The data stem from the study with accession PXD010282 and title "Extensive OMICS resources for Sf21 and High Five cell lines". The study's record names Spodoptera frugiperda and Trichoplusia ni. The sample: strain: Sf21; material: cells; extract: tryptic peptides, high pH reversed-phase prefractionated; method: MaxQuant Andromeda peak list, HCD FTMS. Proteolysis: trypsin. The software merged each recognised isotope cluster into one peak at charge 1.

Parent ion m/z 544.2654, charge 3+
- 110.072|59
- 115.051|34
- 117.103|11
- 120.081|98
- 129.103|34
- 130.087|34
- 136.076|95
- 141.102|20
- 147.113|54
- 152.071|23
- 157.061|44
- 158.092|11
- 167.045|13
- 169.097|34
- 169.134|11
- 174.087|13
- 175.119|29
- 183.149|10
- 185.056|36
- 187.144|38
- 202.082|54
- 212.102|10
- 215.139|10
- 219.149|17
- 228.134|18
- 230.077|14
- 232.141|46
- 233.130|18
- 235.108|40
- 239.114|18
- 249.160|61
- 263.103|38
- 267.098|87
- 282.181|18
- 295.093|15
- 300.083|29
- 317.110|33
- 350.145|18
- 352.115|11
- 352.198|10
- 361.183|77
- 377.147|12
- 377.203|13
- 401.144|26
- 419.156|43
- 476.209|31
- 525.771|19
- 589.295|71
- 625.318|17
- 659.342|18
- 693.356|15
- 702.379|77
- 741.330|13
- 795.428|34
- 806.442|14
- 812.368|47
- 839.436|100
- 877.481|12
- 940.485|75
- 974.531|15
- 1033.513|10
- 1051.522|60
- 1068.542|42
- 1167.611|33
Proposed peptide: SNDFVQTHLLDEGR [near certain]
Mods: none | Molecular formula: C69H107N21O25 | Precursor error: -0.2 ppm | Explained intensity: 53% | Bonds covered: 12 of 13 | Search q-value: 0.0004 | Residues whose order the peaks leave open: S1-N2
Fragment ions:
| m/z | ion |
|---|---|
| 110.072 | H immonium |
| 120.081 | F immonium |
| 158.092 | y1-17 |
| 174.087 | a2 |
| 175.119 | y1 |
| 185.056 | b2-17 |
| 202.082 | b2 |
| 228.134 | int VQ |
| 230.077 | int ND |
| 232.141 | y2 |
| 235.108 | int DF-28 |
| 239.114 | int TH |
| 263.103 | int DF |
| 300.083 | b3-17 |
| 317.110 | b3 |
| 352.198 | int THL |
| 361.183 | y3 |
| 377.147 | int NDF |
| 476.209 | y4 |
| 525.771 | y9-18(2+) |
| 589.295 | y5 |
| 702.379 | y6 |
| 839.436 | y7 |
| 940.485 | y8 |
| 1051.522 | y9-17 |
| 1068.542 | y9 |
| 1167.611 | y10 |